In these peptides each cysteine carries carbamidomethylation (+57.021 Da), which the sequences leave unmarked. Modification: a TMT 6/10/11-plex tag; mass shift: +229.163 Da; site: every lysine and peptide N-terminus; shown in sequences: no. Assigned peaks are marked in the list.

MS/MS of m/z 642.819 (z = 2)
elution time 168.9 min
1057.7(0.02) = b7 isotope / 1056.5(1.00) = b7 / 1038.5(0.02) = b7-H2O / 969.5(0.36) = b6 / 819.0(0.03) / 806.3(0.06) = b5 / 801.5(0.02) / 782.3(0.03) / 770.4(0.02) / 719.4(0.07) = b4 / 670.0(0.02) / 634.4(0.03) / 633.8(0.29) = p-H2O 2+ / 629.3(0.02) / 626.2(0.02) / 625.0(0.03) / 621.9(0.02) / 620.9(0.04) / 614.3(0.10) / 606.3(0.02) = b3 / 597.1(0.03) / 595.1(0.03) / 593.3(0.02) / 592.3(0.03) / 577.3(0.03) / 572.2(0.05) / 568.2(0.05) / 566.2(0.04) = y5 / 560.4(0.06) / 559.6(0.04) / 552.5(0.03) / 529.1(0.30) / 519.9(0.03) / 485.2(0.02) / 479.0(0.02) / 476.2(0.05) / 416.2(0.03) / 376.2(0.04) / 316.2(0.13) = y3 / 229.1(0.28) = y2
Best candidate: DTCLSYSPL - tentative; or DTCLSYSPI - tentative
Measured neutral mass: 1283.623 Da

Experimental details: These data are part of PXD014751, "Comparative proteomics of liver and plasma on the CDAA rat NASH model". organism=Rattus norvegicus. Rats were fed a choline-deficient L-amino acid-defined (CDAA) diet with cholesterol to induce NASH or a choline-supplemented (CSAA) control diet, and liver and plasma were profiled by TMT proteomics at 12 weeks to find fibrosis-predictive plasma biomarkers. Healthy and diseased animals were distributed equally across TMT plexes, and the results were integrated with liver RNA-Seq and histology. Experimental condition: strain: Han Wistar (RjHan:WI); time: 12 weeks on diet; diet: CDAA and CSAA animals mixed in one TMT plex. Protease: trypsin. The instrument in this experiment was Orbitrap Fusion Lumos; ions were fragmented by CID. Fragment masses are of low resolution, good to about 0.5 m/z.